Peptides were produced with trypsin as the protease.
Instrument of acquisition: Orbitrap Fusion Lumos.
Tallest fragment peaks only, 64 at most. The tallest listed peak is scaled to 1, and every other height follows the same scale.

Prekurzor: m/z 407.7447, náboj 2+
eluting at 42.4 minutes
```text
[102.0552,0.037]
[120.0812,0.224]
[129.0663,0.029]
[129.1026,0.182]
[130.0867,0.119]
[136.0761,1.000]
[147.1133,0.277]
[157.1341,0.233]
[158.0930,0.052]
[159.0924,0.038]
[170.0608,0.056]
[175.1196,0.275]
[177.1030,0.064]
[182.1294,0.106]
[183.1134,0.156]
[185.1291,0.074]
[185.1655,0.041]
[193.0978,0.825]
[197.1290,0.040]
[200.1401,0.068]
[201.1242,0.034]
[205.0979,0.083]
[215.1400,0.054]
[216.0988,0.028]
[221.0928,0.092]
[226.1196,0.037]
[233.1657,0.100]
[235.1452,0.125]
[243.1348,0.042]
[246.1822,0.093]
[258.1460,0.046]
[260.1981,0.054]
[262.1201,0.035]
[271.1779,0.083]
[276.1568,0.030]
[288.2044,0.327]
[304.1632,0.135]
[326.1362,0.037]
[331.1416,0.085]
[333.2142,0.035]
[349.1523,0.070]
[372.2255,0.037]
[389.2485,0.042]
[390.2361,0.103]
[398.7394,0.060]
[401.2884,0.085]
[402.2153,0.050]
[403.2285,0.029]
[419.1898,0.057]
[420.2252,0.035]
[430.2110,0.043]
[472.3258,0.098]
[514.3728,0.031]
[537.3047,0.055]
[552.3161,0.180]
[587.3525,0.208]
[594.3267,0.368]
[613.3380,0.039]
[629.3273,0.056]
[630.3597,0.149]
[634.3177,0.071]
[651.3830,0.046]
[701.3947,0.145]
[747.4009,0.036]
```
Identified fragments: {"y1 +R": 175.1196, "y2 +I": 288.2044, "y3 +L": 401.2884, "y5 +ND": 630.3597, "y6 2+ +L": 372.2255, "b2 +AL": 185.1291, "y1-NH3": 158.0930, "y5-NH3": 613.3380, "a2": 157.1341, "a3": 271.1779, "prec-H2O 2+": 398.7394}
Best candidate: ALNDLIR, tentative; alternatively QVDALLR, speculative